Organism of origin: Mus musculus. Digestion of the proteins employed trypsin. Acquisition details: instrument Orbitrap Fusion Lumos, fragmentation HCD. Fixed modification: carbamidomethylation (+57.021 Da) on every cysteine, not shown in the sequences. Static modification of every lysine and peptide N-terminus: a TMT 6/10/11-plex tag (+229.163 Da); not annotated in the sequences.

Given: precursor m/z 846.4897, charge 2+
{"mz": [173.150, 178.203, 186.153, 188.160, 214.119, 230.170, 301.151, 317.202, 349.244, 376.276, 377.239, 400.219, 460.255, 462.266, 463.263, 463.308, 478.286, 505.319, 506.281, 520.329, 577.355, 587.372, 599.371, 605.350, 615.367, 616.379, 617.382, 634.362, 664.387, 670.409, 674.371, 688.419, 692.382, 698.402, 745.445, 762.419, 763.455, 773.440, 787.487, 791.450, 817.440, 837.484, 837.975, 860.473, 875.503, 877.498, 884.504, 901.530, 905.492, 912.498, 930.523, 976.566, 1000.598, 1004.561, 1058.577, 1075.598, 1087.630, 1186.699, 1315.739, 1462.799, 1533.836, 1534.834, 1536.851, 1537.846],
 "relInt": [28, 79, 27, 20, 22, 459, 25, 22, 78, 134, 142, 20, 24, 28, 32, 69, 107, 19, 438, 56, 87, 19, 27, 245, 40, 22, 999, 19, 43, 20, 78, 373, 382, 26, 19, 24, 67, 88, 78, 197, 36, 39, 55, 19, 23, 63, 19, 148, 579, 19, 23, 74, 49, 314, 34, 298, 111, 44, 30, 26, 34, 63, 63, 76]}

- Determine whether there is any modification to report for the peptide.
  No reportable modification.

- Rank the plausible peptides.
  FEVSVNVAPGSK [0.99]

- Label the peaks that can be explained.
  y(1) = 376.276, y(2) = 463.308, y(3) = 520.329, y(4) = 617.382, y(5) = 688.419, y(6) = 787.487, y(7) = 901.530, y(8) = 1000.598, y(9) = 1087.630, y(10) = 1186.699, y(11) = 1315.739, b(1) = 377.239, b(2) = 506.281, b(3) = 605.350, b(4) = 692.382, b(5) = 791.450, b(6) = 905.492, b(7) = 1004.561, b(8) = 1075.598, y(4)-H2O = 599.371, y(5)-H2O = 670.409, y(7)-NH3 = 884.504, b(4)-H2O = 674.371, b(5)-H2O = 773.440, b(8)-NH3 = 1058.577, a(1) = 349.244, a(2) = 478.286, a(3) = 577.355, a(4) = 664.387, a(5) = 763.455, a(6) = 877.498, a(7) = 976.566, precursor-H2O²⁺ = 837.484, precursor-NH3²⁺ = 837.975, internal VN = 214.119, internal SVN = 301.151, internal VSVN = 400.219, cleaved tag = 230.170

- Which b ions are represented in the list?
  b1, b2, b3, b4, b5, b6, b7 and b8.

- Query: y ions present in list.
  y1, y2, y3, y4, y5, y6, y7, y8, y9, y10 and y11.